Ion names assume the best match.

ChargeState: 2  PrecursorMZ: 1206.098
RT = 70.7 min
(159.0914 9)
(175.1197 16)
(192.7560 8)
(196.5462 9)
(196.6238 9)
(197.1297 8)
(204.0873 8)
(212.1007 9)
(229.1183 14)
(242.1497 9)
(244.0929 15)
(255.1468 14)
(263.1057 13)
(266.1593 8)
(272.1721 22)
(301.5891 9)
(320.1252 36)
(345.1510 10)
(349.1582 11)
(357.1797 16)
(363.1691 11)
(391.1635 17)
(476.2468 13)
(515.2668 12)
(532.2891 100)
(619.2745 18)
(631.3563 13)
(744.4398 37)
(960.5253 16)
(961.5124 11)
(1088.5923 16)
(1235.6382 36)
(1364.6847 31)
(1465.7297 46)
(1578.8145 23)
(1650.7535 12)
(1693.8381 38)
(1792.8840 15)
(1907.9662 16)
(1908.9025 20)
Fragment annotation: 175.1197 [y1+], 197.1297 [int(VP)], 229.1183 [int(LN[+0.9840])], 242.1497 [int(GAL)], 244.0929 [int(DGA)], 255.1468 [y2-NH3+], 263.1057 [b2+], 272.1721 [y2+], 320.1252 [b3+], 357.1797 [int(DGAL)], 363.1691 [a4+], 391.1635 [b4+], 515.2668 [y4-NH3+], 532.2891 [y4+], 619.2745 [b6+], 631.3563 [y5+], 744.4398 [y6+], 960.5253 [y8+], 1088.5923 [y9+], 1235.6382 [y10+], 1364.6847 [y11+], 1465.7297 [y12+], 1578.8145 [y13+], 1693.8381 [y14+], 1792.8840 [y15+], 1907.9662 [y16+]
Suggested sequence: FDGALN[+0.9840]VDLTEFQTN[+0.9840]LVPYPR (98%)
Modifications: deamidation on N6 and deamidation on N15; Calculated monoisotopic mass: 2410.1693 Da; Intensity explained: 81%; Bond coverage: 17 of 20; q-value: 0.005; Observed mass: 2410.181 Da; Order not fixed by the main ion series: F1-D2, T14-N15, P18-Y19

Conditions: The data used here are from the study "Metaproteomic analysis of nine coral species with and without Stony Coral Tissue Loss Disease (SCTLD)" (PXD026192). Recorded for this sample: organism: Pseudodiploria clivosa; material: coral nubbin (tissue with skeleton). Proteolysis: trypsin. The instrument was Orbitrap Fusion Lumos.